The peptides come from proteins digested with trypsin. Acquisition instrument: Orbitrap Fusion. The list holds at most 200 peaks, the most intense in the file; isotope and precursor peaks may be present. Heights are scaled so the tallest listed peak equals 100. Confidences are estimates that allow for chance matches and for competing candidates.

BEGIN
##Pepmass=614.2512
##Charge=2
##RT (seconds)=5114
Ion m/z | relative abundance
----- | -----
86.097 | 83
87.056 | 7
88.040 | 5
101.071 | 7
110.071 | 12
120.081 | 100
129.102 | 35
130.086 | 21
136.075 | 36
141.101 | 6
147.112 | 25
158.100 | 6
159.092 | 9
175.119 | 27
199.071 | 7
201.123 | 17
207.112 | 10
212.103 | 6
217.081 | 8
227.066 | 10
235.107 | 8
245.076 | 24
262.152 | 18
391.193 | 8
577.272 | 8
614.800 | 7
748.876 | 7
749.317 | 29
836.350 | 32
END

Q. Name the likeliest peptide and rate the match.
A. EDFSGDWESR
Match probability: 0.99

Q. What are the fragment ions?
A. 175.12 (y1 +R); 262.15 (y2 +S); 391.19 (y3 +E); 577.27 (y4 +W); 749.32 (y6 +GD); 836.35 (y7 +S); 245.08 (b2 +ED); 227.07 (b2-H2O); 217.08 (a2); 207.11 (internal FS-CO); 235.11 (internal FS); 88.04 (imm(D)); 120.08 (imm(F)); 159.09 (imm(W))

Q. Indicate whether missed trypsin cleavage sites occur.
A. Zero.

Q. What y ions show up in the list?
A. y1, y2, y3, y4, y6 and y7.

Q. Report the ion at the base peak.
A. m/z 120.081 is imm(F): the immonium ion of phenylalanine.